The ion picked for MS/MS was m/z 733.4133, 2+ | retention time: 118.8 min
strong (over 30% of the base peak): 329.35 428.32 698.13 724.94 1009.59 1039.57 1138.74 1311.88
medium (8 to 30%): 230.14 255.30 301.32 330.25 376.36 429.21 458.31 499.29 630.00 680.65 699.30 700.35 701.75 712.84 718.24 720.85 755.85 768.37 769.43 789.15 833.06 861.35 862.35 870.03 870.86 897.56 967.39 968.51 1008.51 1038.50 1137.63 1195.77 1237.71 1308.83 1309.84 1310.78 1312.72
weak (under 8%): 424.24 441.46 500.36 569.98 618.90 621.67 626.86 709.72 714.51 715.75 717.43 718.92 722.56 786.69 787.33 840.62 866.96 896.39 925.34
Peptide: (tmt)-VVAAQYFWPR (0.99)
Molecular formula: C69[13C]4H105N16[15N]O15 | Calculated mass: 1464.8081 Da | Matched intensity: 29% | From protein: 5'-3' exoribonuclease 2 (PAPYR_5818, A0ABQ8UNX3) | Organism: Paratrimastix pyriformis | Observed mass: 1464.812 Da | Residues the ladder does not order: W8-R10
Explained peaks:
458.31,y3
768.37,y5
896.39,y6
967.39,y7
1038.50,y8
1137.63,y9
329.35,b1
428.32,b2
499.29,b3
698.13,b5
861.35,b6
1008.51,b7
301.32,a1
429.21,b2 13C
500.36,b3 13C
699.30,b5 13C

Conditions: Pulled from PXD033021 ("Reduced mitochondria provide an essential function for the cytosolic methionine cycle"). The sample was taken from Paratrimastix pyriformis. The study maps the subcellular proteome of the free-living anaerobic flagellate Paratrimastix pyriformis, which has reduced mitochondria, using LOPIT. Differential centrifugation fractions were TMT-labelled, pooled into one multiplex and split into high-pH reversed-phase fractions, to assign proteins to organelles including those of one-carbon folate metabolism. Experimental condition: material: cells; tmt channels: differential centrifugation subcellular fractions (LOPIT). Enzyme used for proteolysis: trypsin. Measured on Orbitrap Fusion (CID). Fragment masses are of low resolution, good to about 0.5 m/z.